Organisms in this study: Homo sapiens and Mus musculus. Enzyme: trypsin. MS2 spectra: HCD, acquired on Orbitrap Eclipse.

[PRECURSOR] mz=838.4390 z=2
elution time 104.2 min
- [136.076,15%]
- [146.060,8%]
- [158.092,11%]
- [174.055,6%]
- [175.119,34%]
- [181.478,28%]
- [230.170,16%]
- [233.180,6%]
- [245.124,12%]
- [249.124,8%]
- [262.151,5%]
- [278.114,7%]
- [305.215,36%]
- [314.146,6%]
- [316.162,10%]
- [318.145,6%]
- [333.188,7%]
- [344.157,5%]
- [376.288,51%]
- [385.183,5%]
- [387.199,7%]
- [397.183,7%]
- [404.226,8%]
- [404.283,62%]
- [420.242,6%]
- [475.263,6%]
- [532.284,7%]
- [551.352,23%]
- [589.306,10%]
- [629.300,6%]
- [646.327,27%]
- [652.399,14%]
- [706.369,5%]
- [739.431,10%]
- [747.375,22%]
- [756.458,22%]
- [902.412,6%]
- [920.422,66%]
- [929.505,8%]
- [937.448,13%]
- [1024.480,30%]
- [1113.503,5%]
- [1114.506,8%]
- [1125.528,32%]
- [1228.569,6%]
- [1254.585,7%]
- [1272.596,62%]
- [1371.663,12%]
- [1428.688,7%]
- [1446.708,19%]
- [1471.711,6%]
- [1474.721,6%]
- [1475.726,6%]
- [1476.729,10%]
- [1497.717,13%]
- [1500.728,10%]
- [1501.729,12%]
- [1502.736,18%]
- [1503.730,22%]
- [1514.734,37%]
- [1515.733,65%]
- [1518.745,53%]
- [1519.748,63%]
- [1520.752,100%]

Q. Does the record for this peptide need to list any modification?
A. Modified: yes (a TMTpro tag on the N-terminus and oxidation to kynurenine on W5).

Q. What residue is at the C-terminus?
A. Arginine [R].

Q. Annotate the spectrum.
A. 175.119 is y1, 262.151 is y2, 333.188 is y3, 404.226 is y4, 475.263 is y5, 532.284 is y6, 589.306 is y7, 646.327 is y8, 747.375 is y9, 937.448 is y10, 1024.480 is y11, 1125.528 is y12, 1272.596 is y13, 404.283 is b1, 551.352 is b2, 652.399 is b3, 739.431 is b4, 929.505 is b5, 158.092 is y1-NH3, 245.124 is y2-NH3, 316.162 is y3-NH3, 387.199 is y4-NH3, 629.300 is y8-NH3, 920.422 is y10-NH3, 1254.585 is y13-H2O, 376.288 is a1, 249.124 is int. FT, 278.114 is int. SW(kyn), 305.215 is cleaved tag

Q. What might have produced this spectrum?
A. {"(tmtpro)-VFTSW(kyn)TGGGAAASR": "good"}

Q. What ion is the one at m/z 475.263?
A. m/z 475.263 represents y5, namely the last 5 residues (AAASR), charge 1+.